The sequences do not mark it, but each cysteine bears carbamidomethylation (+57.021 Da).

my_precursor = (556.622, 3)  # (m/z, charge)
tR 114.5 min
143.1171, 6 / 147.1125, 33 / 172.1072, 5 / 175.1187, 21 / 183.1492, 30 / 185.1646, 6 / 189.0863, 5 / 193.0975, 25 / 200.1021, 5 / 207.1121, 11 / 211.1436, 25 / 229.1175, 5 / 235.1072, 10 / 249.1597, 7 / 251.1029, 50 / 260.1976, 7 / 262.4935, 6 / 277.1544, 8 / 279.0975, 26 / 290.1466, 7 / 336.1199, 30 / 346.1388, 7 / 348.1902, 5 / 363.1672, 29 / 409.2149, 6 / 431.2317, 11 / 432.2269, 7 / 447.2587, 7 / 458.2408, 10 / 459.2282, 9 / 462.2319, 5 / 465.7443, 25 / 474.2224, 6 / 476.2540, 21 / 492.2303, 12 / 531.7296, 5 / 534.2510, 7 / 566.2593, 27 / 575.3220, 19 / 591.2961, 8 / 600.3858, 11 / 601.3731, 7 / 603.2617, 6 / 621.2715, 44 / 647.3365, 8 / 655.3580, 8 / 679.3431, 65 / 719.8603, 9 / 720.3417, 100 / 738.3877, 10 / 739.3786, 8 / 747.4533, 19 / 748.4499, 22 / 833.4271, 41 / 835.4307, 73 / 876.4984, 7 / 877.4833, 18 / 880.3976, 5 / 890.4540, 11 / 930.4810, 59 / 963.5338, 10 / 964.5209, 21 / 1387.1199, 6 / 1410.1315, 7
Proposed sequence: QAYIVYPLVEESEK, 99%
PTMs: none
Formula: C77H118N16O25
Matched intensity: 55%
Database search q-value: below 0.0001
Measured neutral mass: 1666.844 Da
Residues the ladder does not order: Q1-A2, E11-E13
Fragment matches: y1 at 147.1125; a2 at 172.1072; int(PL-28) at 183.1492; b2 at 200.1021; int(AY-28) at 207.1121; int(PL) at 211.1436; int(VE) at 229.1175; int(AY) at 235.1072; int(YI-28) at 249.1597; int(YI) at 277.1544; b3-17 at 346.1388; int(AYI) at 348.1902; b3 at 363.1672; int(AYIV) at 447.2587; b4-18 at 458.2408; b4-17 at 459.2282; y8^2+ at 465.7443; y4-18 at 474.2224; b4 at 476.2540; y4 at 492.2303; b5 at 575.3220; y5-18 at 603.2617; y5 at 621.2715; y6 at 720.3417; b6 at 738.3877; y7 at 833.4271; b7 at 835.4307; y8 at 930.4810

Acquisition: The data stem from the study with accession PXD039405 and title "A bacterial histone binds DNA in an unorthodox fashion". Conditions of this sample: organism: Bdellovibrio bacteriovorus; material: cells; extract: whole cell extract; method: Q Exactive, HCD, 120 min gradient. Digestion: trypsin. Fragmented using HCD.